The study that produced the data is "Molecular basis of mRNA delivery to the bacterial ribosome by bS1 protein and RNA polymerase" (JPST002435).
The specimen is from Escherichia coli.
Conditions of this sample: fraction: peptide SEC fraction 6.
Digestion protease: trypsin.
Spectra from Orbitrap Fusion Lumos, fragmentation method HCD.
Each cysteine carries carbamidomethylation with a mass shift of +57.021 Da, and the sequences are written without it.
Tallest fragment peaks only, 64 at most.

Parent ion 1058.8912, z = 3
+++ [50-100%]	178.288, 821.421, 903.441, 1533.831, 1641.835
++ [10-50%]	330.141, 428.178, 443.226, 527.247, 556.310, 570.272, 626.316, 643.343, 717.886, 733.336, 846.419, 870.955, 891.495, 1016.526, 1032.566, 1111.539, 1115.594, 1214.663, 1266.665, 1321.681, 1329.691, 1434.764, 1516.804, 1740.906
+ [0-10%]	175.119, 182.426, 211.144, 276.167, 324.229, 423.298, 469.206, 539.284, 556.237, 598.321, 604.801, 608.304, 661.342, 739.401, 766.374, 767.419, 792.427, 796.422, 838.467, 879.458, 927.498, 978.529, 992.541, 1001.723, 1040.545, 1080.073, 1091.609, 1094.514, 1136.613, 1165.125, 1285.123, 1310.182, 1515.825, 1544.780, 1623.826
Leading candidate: TNNILSPANGEPIIVPSQDVVLGLYYMTR
Certainty: 0.99
Other contenders: none close
Error: +2.7 ppm; Bond coverage: 19 of 28; Organism: Escherichia coli; Observed mass: 3173.652 Da
What each peak is: [(175.119, "y1"), (211.144, "PI internal"), (276.167, "y2"), (324.229, "PII internal"), (330.141, "b3"), (423.298, "PIIV internal"), (428.178, "PSQD internal"), (443.226, "b4"), (469.206, "PANGE internal"), (527.247, "PSQDV internal"), (539.284, "b5-NH3"), (556.310, "b5"), (570.272, "y4"), (626.316, "b6-NH3"), (643.343, "b6"), (733.336, "y5"), (821.421, "y14^2"), (846.419, "y6"), (870.955, "y15^2"), (903.441, "y7"), (927.498, "y16^2"), (1016.526, "y8"), (1032.566, "y18^2"), (1094.514, "b11-NH3"), (1111.539, "b11"), (1115.594, "y9"), (1214.663, "y10"), (1266.665, "y23^2"), (1310.182, "y24^2"), (1321.681, "b13"), (1329.691, "y11"), (1434.764, "b14"), (1515.825, "b15-H2O"), (1516.804, "b15-NH3"), (1533.831, "b15"), (1544.780, "y13"), (1623.826, "y14-H2O"), (1641.835, "y14"), (1740.906, "y15")]